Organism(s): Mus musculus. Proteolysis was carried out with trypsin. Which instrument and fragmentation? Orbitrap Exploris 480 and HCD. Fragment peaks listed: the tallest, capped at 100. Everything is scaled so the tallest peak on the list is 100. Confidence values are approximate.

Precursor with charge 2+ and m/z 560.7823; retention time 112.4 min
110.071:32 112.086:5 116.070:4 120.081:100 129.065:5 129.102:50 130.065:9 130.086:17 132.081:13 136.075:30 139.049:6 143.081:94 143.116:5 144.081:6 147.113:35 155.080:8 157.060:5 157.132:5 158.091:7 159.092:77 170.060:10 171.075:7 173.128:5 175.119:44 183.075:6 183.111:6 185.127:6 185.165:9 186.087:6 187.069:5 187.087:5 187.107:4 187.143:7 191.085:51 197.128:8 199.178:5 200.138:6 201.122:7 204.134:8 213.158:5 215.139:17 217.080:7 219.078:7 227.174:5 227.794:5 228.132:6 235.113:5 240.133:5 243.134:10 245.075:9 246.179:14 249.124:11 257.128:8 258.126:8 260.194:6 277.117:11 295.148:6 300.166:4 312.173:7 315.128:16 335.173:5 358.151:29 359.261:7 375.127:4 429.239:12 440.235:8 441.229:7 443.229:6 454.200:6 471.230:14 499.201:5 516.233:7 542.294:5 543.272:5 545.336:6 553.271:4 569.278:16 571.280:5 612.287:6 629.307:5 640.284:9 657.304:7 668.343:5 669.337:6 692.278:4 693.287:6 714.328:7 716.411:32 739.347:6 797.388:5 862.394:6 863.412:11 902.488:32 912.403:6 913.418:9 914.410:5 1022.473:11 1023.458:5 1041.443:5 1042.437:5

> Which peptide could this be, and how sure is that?
SMWGNWLVK
Conf.: confident, 99%
Runners-up: none

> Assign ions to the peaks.
129.10 y(1)-18, 130.09 y(1)-17, 147.11 y(1), 159.09 imm. W, 191.09 a(2), 219.08 b(2), 246.18 y(2), 358.15 int(WGN), 359.26 y(3), 443.23 y(7)-17^2, 471.23 int(GNWL), 545.34 y(4), 716.41 y(6), 902.49 y(7)

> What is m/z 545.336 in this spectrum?
m/z 545.336 is y(4): the last 4 residues (WLVK), charge 1+.

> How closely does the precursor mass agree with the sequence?
The m/z should be 560.7840 in theory, so the error is -3.1 ppm.